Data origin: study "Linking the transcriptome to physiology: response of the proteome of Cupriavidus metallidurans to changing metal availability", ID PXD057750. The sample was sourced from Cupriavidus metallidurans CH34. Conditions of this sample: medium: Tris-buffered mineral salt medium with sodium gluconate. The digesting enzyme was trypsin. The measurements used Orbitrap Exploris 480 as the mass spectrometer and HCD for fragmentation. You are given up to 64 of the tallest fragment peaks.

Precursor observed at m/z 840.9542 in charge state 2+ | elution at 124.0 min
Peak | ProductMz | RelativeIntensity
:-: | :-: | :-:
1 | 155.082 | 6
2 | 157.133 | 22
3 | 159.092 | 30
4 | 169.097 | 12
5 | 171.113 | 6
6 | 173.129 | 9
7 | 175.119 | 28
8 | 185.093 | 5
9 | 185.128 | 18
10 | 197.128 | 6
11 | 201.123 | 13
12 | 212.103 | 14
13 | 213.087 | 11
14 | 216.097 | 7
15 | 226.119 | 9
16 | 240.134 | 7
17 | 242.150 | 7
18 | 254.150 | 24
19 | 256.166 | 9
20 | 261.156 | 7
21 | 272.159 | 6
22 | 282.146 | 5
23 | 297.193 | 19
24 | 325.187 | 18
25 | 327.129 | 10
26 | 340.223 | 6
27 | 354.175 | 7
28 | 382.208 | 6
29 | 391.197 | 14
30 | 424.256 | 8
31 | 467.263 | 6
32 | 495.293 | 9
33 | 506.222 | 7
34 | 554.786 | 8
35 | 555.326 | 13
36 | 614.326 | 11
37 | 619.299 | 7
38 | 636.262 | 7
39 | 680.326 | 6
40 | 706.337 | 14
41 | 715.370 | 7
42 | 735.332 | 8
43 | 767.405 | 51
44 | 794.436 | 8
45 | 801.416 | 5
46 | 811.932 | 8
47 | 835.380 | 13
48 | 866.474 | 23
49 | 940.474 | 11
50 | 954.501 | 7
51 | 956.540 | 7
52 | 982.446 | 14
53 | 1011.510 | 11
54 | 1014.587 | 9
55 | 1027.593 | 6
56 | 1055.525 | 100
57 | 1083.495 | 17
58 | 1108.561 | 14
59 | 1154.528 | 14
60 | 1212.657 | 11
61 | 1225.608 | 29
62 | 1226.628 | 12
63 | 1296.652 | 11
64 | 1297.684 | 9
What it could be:
  ASLLAGLPGWTPVQDR (0.90)
Precursor mass error: -3.4 ppm; Bond coverage: 6 of 15; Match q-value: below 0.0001; From protein: Putative pterin-4-alpha-carbinolamine dehydratase (phhB, Q1LHH0); Measured neutral mass: 1679.894 Da; Order not fixed by the main ion series: A1-L3, A5-L7, P8-W10, P12-D15
Fragment assignments:
| m/z | ion |
|---|---|
| 159.09 | immonium W |
| 175.12 | y1 |
| 242.15 | int(LAG) |
| 254.15 | b3-18 |
| 272.16 | b3 |
| 325.19 | int(PVQ) |
| 495.29 | b6-18 |
| 614.33 | y5 |
| 715.37 | y6 |
| 1055.53 | y9 |
| 1296.65 | y12 |
Probably mixed in: AAPGGIPTTVAFSQAATFESLDTDR (3+, m/z 841.75): b3 240.13, b5 354.18, b6 467.26, y4 506.22, y5 619.30, y6 706.34, y7 835.38, y8 982.45, y9 1083.50, y10 1154.53